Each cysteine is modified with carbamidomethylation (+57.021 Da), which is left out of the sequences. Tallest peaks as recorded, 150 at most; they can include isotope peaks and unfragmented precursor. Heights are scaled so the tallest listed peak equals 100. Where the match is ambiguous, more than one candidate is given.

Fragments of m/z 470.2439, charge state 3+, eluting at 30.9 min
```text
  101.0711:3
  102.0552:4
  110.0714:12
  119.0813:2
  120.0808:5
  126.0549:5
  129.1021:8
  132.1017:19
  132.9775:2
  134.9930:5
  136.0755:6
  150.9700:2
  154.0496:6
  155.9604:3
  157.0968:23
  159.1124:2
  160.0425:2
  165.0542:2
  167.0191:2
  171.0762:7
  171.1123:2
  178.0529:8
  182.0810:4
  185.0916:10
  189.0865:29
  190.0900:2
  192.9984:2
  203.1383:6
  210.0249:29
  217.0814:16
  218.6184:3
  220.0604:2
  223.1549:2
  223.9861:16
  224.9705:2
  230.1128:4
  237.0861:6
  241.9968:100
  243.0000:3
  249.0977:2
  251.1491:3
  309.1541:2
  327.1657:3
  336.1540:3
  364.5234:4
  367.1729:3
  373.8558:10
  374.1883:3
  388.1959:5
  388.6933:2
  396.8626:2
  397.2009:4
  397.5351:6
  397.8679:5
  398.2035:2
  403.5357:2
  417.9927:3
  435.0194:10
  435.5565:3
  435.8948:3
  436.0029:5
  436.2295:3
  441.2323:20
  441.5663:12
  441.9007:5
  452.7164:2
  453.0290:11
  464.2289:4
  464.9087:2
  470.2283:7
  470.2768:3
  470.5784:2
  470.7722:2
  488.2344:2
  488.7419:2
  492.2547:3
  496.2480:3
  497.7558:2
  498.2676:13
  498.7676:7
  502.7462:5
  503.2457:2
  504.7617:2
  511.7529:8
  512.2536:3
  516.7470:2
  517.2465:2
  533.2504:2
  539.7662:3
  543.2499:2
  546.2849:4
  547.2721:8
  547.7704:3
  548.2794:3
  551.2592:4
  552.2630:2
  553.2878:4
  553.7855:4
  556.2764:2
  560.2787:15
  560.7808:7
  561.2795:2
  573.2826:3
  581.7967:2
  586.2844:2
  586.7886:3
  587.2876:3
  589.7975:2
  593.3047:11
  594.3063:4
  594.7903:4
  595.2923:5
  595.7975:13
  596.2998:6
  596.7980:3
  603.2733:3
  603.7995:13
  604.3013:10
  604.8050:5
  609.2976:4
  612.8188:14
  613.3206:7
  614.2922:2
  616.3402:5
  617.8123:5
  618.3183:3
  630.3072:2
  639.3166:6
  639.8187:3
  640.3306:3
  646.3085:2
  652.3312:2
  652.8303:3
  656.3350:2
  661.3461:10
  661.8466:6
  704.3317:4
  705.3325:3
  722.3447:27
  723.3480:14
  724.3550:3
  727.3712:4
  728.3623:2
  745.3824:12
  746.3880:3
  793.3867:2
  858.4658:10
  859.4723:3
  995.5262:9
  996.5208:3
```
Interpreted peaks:
y1 +L	132.10
y2 +A	203.14
y5 +REQ	616.34
y6 +E	745.38
y7 +L	858.47
y8 +H	995.53
y8^2	498.27
y10^2 +TQ	612.82
y11^2 +P	661.35
y11^3	441.23
b2 +SP	185.09
b5 +TQH	551.26
b7 +LE	793.39
b9^2 +RE	539.77
b10^2 +Q	603.80
b11^2 +A	639.32
y6-H2O	727.37
y6-NH3	728.36
y9-H2O^2	553.29
y11-NH3^2	652.83
b5-H2O	533.25
b10-H2O^2	594.79
b11-H2O^2	630.31
a2	157.10
int. PTQ-H2O	309.15
int. PTQ	327.17
int. TQH	367.17
int. EREQ	543.25
Q immonium	101.07
E immonium	102.06
H immonium	110.07
y11^3+i	441.57
y11^3+2i	441.90
y8^2+i	498.77
b5+i	552.26
y9-H2O^2+i	553.79
b10-H2O^2+i	595.29
b10^2+i	604.30
b10^2+2i	604.81
y10^2+i	613.32
b11^2+i	639.82
y11^2+i	661.85
y6+i	746.39
y7+i	859.47
y8+i	996.52
Putative peptide: SPTQHLEREQAL - 0.99
Chemical formula: C59H97N19O21 | Precursor error: -0.5 ppm | Share of listed intensity explained: 33% | Protein: CYFIP-related Rac1 interactor B (CYRIB, Q9NUQ9) | Protein positions: 117-128 | Species: Homo sapiens | Stretches of unproven order: T3-Q4, R8-E9

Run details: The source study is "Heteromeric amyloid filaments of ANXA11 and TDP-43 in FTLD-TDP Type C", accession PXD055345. Sample: Homo sapiens. Experimental condition: material: prefrontal cortex, sarkosyl-insoluble filament extract; clinical group: FTLD-TDP type C; extract: sarkosyl-insoluble, chymotrypsin digest; fraction: 1. Enzymatic digestion was performed using chymotrypsin. Fragment spectra were generated by HCD and measured on Q Exactive Plus.